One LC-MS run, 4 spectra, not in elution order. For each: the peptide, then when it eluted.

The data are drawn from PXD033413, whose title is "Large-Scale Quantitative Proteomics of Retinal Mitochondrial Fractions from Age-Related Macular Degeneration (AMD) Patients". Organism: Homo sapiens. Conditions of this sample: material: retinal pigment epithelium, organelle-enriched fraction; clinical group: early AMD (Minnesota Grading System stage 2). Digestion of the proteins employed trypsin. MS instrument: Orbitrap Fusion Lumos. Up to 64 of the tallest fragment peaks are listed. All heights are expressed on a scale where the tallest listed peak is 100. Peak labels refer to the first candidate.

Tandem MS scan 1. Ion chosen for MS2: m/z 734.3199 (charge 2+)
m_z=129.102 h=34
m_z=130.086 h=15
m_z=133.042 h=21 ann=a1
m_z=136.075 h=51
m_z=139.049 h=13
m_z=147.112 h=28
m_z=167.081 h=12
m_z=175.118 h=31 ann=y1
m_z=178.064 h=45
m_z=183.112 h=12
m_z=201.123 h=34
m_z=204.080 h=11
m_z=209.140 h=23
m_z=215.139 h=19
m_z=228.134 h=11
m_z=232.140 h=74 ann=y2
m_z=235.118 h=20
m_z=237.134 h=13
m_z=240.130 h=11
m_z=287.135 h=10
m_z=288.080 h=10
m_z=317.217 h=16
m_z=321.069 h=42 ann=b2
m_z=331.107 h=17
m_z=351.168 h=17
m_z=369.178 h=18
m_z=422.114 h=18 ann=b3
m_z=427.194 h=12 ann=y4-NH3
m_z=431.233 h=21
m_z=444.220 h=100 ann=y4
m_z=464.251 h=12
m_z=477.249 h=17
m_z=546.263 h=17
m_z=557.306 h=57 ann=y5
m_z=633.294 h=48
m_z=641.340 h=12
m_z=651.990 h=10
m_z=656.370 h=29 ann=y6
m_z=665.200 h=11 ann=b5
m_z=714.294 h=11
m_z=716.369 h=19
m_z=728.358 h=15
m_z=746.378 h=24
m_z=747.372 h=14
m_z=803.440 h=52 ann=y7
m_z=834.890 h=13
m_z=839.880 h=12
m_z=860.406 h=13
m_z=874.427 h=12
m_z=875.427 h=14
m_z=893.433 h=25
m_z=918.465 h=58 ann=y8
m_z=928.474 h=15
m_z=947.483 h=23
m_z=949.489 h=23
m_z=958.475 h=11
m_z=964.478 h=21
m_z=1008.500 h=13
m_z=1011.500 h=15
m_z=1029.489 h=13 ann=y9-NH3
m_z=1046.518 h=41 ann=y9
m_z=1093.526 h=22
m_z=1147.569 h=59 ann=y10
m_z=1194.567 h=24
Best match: C[Carbamidomethyl]C[Carbamidomethyl]TQDFVLPDGR (confident, 99%)
Recorded at 60.9 min

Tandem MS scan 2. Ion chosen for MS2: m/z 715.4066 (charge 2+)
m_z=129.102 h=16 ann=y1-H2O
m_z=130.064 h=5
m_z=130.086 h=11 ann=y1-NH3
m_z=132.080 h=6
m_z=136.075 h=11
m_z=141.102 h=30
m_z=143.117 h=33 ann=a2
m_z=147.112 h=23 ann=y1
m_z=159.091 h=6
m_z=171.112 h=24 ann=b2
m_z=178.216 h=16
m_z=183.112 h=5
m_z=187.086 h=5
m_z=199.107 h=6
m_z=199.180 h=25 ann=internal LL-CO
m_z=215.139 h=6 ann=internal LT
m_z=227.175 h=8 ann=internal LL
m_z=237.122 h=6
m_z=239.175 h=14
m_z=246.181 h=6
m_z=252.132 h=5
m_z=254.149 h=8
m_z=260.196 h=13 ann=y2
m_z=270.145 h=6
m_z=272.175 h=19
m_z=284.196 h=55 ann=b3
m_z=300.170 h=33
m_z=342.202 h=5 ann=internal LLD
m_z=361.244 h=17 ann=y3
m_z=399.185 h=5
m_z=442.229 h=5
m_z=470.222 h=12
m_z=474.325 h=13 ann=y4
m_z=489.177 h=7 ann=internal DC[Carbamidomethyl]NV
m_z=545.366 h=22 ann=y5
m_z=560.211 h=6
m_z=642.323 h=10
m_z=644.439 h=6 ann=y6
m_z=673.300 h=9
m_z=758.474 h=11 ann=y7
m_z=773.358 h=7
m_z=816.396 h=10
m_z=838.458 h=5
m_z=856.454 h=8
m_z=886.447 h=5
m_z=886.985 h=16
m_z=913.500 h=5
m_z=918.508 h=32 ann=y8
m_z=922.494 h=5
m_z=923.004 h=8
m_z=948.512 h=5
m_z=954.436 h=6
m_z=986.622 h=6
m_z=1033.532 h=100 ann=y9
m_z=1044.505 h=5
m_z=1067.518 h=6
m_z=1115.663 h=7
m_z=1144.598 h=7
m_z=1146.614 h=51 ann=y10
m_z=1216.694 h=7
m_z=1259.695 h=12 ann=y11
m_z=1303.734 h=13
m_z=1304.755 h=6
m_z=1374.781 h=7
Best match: GLLLDC[Carbamidomethyl]NVALTLK (confident, 99%)
Recorded at 114.5 min

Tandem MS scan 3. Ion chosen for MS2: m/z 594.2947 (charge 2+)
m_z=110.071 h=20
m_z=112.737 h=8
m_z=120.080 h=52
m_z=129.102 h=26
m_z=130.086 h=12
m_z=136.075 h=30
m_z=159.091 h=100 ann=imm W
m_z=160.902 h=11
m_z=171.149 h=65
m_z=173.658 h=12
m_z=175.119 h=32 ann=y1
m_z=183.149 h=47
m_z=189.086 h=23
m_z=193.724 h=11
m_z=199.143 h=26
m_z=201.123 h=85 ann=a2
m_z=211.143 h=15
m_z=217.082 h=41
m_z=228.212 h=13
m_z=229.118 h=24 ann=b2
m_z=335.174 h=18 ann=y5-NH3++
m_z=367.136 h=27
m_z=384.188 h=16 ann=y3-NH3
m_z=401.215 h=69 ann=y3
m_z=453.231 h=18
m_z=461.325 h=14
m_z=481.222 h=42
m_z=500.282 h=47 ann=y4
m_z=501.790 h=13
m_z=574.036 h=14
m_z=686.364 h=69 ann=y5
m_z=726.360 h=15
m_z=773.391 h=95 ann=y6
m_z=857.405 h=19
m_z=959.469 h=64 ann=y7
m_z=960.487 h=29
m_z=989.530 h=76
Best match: DIWSWVPER (confident, 99%)
Recorded at 117.3 min

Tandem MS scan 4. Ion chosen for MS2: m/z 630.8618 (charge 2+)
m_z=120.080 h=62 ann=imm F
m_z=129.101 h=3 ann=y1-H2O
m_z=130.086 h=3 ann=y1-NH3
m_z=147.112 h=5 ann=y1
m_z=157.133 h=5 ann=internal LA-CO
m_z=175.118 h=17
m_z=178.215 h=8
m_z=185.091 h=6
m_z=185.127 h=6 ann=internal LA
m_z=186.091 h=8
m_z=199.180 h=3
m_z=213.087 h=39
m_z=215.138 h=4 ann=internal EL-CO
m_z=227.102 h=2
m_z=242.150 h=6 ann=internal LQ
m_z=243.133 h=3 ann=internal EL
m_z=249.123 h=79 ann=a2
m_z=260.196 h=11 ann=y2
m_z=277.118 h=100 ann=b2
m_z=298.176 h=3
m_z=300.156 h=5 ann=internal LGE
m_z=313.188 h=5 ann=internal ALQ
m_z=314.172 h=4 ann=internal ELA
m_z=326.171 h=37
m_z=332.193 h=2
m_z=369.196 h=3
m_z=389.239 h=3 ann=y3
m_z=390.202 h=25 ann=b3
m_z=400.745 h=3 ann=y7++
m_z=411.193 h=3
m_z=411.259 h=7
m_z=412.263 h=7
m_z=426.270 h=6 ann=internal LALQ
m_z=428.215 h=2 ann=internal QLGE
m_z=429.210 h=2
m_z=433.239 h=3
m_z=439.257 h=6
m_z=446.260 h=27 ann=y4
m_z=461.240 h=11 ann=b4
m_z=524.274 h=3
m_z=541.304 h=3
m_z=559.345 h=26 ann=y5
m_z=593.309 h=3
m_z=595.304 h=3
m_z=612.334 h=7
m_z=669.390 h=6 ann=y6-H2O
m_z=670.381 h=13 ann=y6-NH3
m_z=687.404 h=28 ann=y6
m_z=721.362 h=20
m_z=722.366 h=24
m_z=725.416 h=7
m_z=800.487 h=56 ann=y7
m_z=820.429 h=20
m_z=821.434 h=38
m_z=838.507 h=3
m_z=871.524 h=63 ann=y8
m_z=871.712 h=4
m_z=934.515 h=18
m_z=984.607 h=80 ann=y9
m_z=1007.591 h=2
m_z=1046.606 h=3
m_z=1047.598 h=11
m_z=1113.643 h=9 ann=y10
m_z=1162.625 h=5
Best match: FELALQLGELK (confident, 99%)
Recorded at 121.6 min